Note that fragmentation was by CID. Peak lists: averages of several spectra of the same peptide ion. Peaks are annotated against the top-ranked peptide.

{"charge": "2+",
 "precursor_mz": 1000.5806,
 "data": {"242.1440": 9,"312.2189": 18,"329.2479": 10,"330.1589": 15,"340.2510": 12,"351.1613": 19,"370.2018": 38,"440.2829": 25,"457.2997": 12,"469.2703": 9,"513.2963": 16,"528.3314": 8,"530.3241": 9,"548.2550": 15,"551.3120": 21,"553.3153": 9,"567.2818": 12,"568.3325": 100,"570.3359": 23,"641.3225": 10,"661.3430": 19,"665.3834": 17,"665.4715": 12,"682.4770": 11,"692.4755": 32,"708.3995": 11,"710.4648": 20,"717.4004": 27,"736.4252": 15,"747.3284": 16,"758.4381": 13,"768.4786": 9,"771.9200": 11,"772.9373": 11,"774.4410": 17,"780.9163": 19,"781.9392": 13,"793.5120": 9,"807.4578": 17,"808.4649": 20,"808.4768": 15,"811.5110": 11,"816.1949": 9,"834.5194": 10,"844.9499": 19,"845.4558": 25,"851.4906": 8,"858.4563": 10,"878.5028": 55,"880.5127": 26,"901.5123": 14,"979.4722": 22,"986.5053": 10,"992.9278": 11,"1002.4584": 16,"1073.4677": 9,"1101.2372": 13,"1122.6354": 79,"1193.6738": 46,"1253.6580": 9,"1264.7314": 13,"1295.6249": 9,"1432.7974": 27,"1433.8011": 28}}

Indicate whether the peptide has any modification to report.
No, none to report.

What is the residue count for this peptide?
19 amino acid residues.

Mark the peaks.
530.32 y4, 758.44 y6 +EV, 513.30 y9++ +APV, 1122.64 y10 +P, 1193.67 y11 +A, 1264.73 y12 +A, 1432.80 y14 +PA, 780.92 y15++ +Q, 844.95 y16++ +Q, 901.51 y17++ +L, 312.22 b3 +VVL, 440.28 b4 +Q, 568.33 b5 +Q, 665.38 b6 +P, 736.43 b7 +A, 807.46 b8 +A, 878.50 b9 +A, 553.32 y10-NH3++, 708.40 y14-NH3++, 771.92 y15-H2O++, 551.31 b5-NH3, 242.14 int. LQ, 370.20 int. LQQ, 469.27 int. VLQQ, 845.46 y16++ 13C, 1433.80 y14 13C

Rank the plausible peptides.
  VVLQQPAAAPAPVEVLELR	very high

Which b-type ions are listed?
b3, b4, b5, b6, b7, b8 and b9.

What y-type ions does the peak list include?
y4, y6, y9, y10, y11, y12, y14, y15, y16 and y17.